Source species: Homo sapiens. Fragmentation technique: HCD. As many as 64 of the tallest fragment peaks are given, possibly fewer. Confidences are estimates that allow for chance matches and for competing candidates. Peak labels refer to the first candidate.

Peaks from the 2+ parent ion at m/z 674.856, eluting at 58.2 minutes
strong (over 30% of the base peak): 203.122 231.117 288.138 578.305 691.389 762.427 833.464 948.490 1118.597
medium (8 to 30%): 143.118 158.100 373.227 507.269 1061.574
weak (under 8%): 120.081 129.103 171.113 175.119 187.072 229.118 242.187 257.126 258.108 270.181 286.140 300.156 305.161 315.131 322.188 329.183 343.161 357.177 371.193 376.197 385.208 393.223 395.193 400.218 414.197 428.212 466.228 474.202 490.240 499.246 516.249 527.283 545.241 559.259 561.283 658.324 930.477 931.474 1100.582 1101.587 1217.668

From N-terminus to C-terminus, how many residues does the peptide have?
The peptide is 13 residues long.

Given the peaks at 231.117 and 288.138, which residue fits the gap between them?
Gap: 57.021 | Match: glycine (G) | Residue mass: 57.021

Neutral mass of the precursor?
First m/z − 1.00728, then × 2: 1347.697 Da.

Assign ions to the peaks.
175.119 [y1], 322.188 [y2], 393.223 [y3], 507.269 [y4], 578.305 [y5], 691.389 [y6], 762.427 [y7], 833.464 [y8], 948.490 [y9], 1061.574 [y10], 1118.597 [y11], 1217.668 [y12], 231.117 [b2], 288.138 [b3], 516.249 [b5], 658.324 [b7], 305.161 [y2-NH3], 376.197 [y3-NH3], 490.240 [y4-NH3], 561.283 [y5-NH3], 930.477 [y9-H2O], 1100.582 [y11-H2O], 203.122 [a2], 143.118 [internal GI-CO], 171.113 [internal GI], 187.072 [internal DA], 229.118 [internal ID], 257.126 [internal ANA], 258.108 [internal DAA], 270.181 [internal VGI], 286.140 [internal GID], 300.156 [internal IDA], 357.177 [internal GIDA], 371.193 [internal IDAA], 385.208 [internal VGID], 120.081 [F immonium]

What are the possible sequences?
MVGIDAAIANAFR [99%]

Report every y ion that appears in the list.
y1, y2, y3, y4, y5, y6, y7, y8, y9, y10, y11 and y12.